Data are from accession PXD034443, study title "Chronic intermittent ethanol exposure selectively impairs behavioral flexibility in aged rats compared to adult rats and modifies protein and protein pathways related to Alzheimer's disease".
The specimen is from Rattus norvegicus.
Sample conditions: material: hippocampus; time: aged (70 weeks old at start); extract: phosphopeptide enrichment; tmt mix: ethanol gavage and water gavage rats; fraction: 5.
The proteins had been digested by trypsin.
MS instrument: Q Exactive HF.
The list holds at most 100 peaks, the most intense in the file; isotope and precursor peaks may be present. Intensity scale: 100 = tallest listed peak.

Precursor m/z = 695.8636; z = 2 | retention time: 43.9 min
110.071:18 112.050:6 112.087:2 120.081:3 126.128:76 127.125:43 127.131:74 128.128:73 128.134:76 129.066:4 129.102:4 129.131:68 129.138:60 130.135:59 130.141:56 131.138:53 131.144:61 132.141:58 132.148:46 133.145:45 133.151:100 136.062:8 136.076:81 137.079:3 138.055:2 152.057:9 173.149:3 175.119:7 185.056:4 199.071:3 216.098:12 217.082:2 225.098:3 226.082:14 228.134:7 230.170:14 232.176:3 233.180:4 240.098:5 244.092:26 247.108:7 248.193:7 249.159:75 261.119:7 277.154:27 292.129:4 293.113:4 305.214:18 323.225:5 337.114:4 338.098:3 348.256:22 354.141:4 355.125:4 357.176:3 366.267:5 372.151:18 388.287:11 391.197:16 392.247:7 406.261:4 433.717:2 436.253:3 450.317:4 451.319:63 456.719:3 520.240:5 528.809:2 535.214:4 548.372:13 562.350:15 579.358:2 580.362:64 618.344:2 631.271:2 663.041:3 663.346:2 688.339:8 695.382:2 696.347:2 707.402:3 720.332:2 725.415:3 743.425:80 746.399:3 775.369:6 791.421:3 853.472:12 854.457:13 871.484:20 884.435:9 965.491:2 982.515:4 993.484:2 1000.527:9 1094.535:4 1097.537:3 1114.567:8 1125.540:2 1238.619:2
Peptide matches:
* YINEQYEK[TMTpro] - 99%
Monoisotopic mass: 1389.7101 Da
Cleavages seen: 6 of 7
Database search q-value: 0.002
Explained peaks:
| m/z | ion |
|---|---|
| 451.319 | y1 |
| 580.362 | y2 |
| 743.425 | y3 |
| 871.484 | y4 |
| 1000.527 | y5 |
| 1114.567 | y6 |
| 277.154 | b2 |
| 391.197 | b3 |
| 520.240 | b4 |
| 562.350 | y2-H2O |
| 725.415 | y3-H2O |
| 853.472 | y4-H2O |
| 854.457 | y4-NH3 |
| 982.515 | y5-H2O |
| 1097.537 | y6-NH3 |
| 631.271 | b5-NH3 |
| 249.159 | a2 |
| 216.098 | internal NE-CO |
| 226.082 | internal NE-H2O |
| 228.134 | internal IN |
| 244.092 | internal NE |
| 292.129 | internal QY |
| 293.113 | internal YE |
| 354.141 | internal NEQ-H2O |
| 357.176 | internal INE |
| 372.151 | internal NEQ |
| 535.214 | internal NEQY |
| 136.076 | imm(Y) |
| 305.214 | intact tag |
| 126.128 | tag reporter |
| 127.125 | tag reporter |
| 127.131 | tag reporter |
| 128.128 | tag reporter |
| 128.134 | tag reporter |
| 129.131 | tag reporter |
| 129.138 | tag reporter |
| 130.135 | tag reporter |
| 130.141 | tag reporter |
| 131.138 | tag reporter |
| 131.144 | tag reporter |
| 132.141 | tag reporter |
| 132.148 | tag reporter |
| 133.145 | tag reporter |
| 133.151 | tag reporter |
| 137.079 | imm(Y) iso1 |